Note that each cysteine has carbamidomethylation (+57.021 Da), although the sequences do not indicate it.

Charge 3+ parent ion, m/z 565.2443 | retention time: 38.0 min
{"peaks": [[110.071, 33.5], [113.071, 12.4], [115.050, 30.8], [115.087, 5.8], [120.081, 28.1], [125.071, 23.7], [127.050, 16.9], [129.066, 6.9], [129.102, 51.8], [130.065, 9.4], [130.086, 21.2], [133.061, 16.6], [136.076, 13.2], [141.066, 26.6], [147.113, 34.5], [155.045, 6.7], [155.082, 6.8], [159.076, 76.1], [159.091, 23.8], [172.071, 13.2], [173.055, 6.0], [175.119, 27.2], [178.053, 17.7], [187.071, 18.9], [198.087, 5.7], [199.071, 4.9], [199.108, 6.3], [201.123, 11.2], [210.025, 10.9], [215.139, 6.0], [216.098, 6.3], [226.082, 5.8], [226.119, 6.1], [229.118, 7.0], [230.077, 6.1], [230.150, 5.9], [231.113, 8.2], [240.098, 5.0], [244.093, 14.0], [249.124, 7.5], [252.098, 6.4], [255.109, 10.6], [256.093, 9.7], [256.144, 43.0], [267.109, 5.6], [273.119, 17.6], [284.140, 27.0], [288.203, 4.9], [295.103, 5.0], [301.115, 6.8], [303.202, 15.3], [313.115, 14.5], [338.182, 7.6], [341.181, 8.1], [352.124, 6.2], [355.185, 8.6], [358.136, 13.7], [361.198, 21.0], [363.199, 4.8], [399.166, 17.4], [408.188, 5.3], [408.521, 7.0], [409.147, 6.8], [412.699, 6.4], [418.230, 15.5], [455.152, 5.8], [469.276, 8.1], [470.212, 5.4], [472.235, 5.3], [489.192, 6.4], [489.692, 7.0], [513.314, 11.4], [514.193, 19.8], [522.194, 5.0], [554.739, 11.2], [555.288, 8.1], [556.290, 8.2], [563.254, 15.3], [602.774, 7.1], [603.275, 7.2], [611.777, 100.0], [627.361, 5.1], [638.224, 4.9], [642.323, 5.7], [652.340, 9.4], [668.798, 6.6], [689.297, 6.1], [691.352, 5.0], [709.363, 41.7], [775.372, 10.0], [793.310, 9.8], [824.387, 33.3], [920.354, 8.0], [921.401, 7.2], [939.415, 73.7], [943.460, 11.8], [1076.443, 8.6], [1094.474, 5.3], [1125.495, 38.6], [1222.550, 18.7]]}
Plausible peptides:
- GGN(+0.98)AGNPWDDGPHDGVK, very strong, 98%
Calculated mass: 1692.7128 Da; Precursor mass error: -1.0 ppm; Bonds covered: 14 of 16; Order not fixed by the main ion series: G15-V16
Fragment assignments: 147.113 = y(1), 303.202 = y(3), 418.230 = y(4), 555.288 = y(5), 652.340 = y(6), 709.363 = y(7), 355.185 = y(7)^2, 824.387 = y(8), 412.699 = y(8)^2, 939.415 = y(9), 470.212 = y(9)^2, 1125.495 = y(10), 563.254 = y(10)^2, 1222.550 = y(11), 611.777 = y(11)^2, 668.798 = y(12)^2, 115.050 = b(2), 230.077 = b(3), 301.115 = b(4), 358.136 = b(5), 129.102 = y(1)-18, 130.086 = y(1)-17, 691.352 = y(7)-18, 921.401 = y(9)-18, 554.739 = y(10)-17^2, 602.774 = y(11)-18^2, 455.152 = b(6)-17, 273.119 = a(4), 129.066 = int(AG), 155.082 = int(GP), 159.076 = int(N(+0.98)A-28), 172.071 = int(GN), 173.055 = int(GN(+0.98)), 187.071 = int(N(+0.98)A), 244.093 = int(GN(+0.98)A), 256.144 = int(PW-28), 284.140 = int(PW), 399.166 = int(PWD), 514.193 = int(PWDD), 110.071 = imm H, 159.091 = imm W, 603.275 = y(11)-18^2 13C

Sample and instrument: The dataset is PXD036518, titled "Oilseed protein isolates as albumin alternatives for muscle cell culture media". Experimental condition: organism: Brassica napus; material: rapeseed protein isolate; extract: alkaline extraction, acid precipitation, soluble at pH 7.2, ultrafiltration 3 kDa. Cleaved with trypsin. These are HCD spectra acquired on Orbitrap Exploris 480.